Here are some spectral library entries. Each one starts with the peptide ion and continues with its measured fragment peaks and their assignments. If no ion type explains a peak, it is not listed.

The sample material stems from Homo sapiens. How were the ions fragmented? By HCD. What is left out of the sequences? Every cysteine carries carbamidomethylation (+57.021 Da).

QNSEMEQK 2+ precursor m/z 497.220
84.045 <34> immonium E-H2O
84.081 <39> immonium K-NH3
101.071 <21> a1
102.056 <13> immonium E
129.102 <100> y1-H2O
130.086 <12> y1-NH3
147.113 <33> y1
225.098 <10> b2-H2O
226.082 <21> b2-NH3
257.160 <10> y2-H2O
258.145 <15> y2-NH3
275.171 <14> y2
313.116 <9> b3-NH3
386.204 <13> y3-H2O
404.215 <8> y3
488.213 <53> prec-H2O 2+
535.256 <23> y4
664.297 <8> y5
701.253 <8> b6-H2O
751.330 <20> y6
How sure: confident